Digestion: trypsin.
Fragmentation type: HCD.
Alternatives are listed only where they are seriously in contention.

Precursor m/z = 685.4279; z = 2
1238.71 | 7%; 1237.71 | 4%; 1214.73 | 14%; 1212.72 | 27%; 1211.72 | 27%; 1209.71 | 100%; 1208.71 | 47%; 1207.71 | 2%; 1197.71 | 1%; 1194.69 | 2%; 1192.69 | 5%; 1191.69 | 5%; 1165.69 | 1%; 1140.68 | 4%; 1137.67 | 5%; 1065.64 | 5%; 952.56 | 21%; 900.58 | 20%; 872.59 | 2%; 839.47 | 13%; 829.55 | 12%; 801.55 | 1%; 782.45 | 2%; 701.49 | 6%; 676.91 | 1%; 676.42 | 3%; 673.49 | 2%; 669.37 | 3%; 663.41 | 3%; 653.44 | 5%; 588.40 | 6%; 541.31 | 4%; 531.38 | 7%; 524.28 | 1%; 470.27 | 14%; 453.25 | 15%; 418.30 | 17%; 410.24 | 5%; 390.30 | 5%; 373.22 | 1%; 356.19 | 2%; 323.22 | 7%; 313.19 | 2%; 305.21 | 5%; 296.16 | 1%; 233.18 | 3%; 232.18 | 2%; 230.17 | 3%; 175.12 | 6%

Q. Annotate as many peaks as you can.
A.
175.12,y1
296.16,internal PPT
305.21,whole tag
313.19,internal LQA
356.19,y3-NH3
373.22,y3
390.30,a1
410.24,internal LQAP
418.30,b1
453.25,y4-NH3
470.27,y4
524.28,y5-NH3
531.38,b2
541.31,y5
588.40,b3
669.37,y6
673.49,a4
676.42,parent-H2O(2+)
676.91,parent-NH3(2+)
701.49,b4
782.45,y7
801.55,a5
829.55,b5
839.47,y8
872.59,a6
900.58,b6
952.56,y9

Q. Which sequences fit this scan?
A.
#1 (tmtpro)-LLGLQAPPTR (99%)

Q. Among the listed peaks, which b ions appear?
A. b1, b2, b3, b4, b5 and b6.

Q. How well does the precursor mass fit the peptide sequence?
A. Referenced to the computed m/z of 685.4280, the error is -0.1 ppm.

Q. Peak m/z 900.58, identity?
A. The peak at m/z 900.58 comes from b6, that is, the first 6 residues (LLGLQA), charge 1+.

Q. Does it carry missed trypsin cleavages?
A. None present.